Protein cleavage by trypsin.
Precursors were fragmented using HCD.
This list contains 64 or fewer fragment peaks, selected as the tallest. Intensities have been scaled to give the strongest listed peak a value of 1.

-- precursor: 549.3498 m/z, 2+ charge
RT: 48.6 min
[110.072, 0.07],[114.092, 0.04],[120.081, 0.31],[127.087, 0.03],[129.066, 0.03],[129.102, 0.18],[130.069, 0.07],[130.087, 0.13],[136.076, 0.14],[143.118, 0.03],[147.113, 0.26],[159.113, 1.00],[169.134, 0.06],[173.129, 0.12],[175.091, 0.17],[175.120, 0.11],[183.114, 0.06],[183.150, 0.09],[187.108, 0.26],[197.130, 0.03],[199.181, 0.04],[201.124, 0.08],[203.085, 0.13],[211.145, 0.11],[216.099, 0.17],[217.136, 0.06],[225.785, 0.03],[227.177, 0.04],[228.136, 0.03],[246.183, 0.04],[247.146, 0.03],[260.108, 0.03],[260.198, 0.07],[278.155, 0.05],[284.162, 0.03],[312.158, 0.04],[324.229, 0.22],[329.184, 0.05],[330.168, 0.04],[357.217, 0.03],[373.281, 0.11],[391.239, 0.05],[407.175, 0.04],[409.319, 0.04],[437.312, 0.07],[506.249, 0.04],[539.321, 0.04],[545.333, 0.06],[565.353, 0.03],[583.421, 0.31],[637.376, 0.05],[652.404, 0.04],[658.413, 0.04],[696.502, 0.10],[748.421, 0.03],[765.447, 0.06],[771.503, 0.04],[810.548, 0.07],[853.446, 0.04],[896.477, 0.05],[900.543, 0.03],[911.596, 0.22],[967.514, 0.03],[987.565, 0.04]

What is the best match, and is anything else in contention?
SVTNLPILIK
Match confidence: 99%

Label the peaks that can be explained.
159.113 a2, 583.421 y5, 187.108 b2, 147.113 y1, 324.229 internal LPI, 911.596 y8, 129.102 y1-18, 216.099 internal TN, 130.087 y1-17, 173.129 internal VT-28, 211.145 internal LP, 373.281 y3, 696.502 y6, 183.150 internal LP-28, 201.124 internal VT, 437.312 internal LPIL, 810.548 y7, 260.198 y2, 183.114 internal VT-18, 329.184 internal TNL, 199.181 internal IL-28, 227.177 internal IL, 228.136 internal NL
Probably co-isolated: MAMQFVIMK (2+), giving 203.085 b2, 278.155 y2, 391.239 y3, 637.376 y5, 896.477 y7, 967.514 y8